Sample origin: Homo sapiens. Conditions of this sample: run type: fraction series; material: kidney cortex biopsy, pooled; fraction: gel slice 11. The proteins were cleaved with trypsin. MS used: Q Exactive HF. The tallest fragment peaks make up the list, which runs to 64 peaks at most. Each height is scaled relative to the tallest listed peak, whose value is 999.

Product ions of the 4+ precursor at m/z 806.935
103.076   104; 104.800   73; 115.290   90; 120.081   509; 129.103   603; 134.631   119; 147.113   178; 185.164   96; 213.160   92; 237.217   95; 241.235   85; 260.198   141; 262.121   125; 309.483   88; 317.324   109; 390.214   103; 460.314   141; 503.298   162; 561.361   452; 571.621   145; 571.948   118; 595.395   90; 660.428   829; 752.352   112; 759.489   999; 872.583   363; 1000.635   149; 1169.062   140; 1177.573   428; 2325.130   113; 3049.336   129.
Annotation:
imm(F)	120.081
y1-H2O	129.103
y1	147.113
int(IV-CO)	185.164
int(IV)	213.160
y2	260.198
b2	262.121
b3	390.214
y4	460.314
b4	503.298
y5	561.361
b14+++	571.621
y6	660.428
y7	759.489
y8	872.583
y10	1000.635
ID: FNKLFLNEDDKPHNPMVNAGAIVVTSLIK
Confidence: high
Also possible: none
Formula: C146H234N38O42S
Matched intensity: 73%
Bonds covered: 12 of 28
From protein: Glutaminase kidney isoform, mitochondrial (GLS, O94925)
Location: 318-346
Species: Homo sapiens
Observed mass: 3223.711 Da
Order taken from the database: F1-N2, F5-N14, P15-A19, G20-A21, S26-L27